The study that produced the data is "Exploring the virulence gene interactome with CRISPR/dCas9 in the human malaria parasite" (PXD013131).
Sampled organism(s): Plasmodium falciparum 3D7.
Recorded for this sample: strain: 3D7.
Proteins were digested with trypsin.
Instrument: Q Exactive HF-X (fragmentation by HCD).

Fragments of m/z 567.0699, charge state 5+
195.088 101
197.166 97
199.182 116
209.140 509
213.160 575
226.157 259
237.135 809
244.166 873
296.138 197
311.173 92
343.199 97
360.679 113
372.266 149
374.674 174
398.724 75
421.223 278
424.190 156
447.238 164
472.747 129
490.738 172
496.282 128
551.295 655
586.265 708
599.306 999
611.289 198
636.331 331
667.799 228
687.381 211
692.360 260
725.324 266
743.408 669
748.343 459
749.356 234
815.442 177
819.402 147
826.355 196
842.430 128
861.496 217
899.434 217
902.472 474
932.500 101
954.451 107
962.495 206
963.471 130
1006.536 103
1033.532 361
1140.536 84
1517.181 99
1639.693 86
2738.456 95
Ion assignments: 244.166 -> y2 +PK, 372.266 -> y3 +K, 687.381 -> y5 +WE, 815.442 -> y6 +Q, 902.472 -> y7 +S, 599.306 -> y10^2+ +TGH, 692.360 -> y12^2+ +SV, 237.135 -> b2 +HV, 611.289 -> b6, 748.343 -> b7 +H, 374.674 -> b7^2+, 586.265 -> b10^2+ +PYY, 667.799 -> b11^2+ +Y, 226.157 -> y2-H2O, 421.223 -> b4-H2O, 209.140 -> a2, 195.088 -> int. GH, 296.138 -> int. TGH, 424.190 -> int. PYY
Peptide call: HVTTDGHPYYYNSVTGHSQWEKPK
Chance of being right: 99%
Alternatives: none
Modifications: none | Formula: C128H179N35O39 | Calculated mass: 2830.3099 Da | Taxon: Plasmodium falciparum | Order not shown by the fragments: H1-V2, T3-G6, P8-Y10, S13-V14, T15-H17, W20-E21, P23-K24